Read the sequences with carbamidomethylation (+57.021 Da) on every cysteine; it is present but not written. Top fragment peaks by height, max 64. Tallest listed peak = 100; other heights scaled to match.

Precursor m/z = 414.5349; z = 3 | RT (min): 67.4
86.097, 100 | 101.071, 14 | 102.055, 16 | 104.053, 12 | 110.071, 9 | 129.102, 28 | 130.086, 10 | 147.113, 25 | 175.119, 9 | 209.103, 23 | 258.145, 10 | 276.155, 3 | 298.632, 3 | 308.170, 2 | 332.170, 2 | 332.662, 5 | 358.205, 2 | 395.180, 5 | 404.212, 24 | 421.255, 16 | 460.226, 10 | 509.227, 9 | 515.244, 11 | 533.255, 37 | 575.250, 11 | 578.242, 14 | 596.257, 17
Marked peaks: {"147.113": "y1 +K", "276.155": "y2 +E", "404.212": "y4 +GA", "533.255": "y5 +E", "209.103": "b2 +AH", "395.180": "b3 +W", "509.227": "b4 +N", "596.257": "b5 +S", "298.632": "b5(2+)", "129.102": "y1-H2O", "130.086": "y1-NH3", "258.145": "y2-H2O", "515.244": "y5-H2O", "578.242": "b5-H2O", "86.097": "L/I immonium", "102.055": "E immonium", "110.071": "H immonium"}
Top candidate: AHWNSLEGAEK
Confidence in the match: 0.99
PTMs: none
Precursor mass error: -0.6 ppm
Bond coverage: 8 of 10
Species: Pseudomonas putida
Observed mass: 1240.583 Da
Looks chimeric with: HVAIIMDGNNR (3+), giving y1 175.119, b3 308.170, b4 421.255, y4 460.226, y5 575.250

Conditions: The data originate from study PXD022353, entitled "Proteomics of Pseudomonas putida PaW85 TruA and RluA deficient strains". The sample material stems from Pseudomonas putida KT2440. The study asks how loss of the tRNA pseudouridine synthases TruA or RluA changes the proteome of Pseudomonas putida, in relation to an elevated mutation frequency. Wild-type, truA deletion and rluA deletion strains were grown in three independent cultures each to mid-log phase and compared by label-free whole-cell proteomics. Sample conditions: strain: PaW85 (KT2440 isogenic); material: whole cells; genotype: rluA deletion; medium: M9 glucose + casamino acids; time: mid-log phase. Cleaved with trypsin. Instrument = LTQ Orbitrap XL.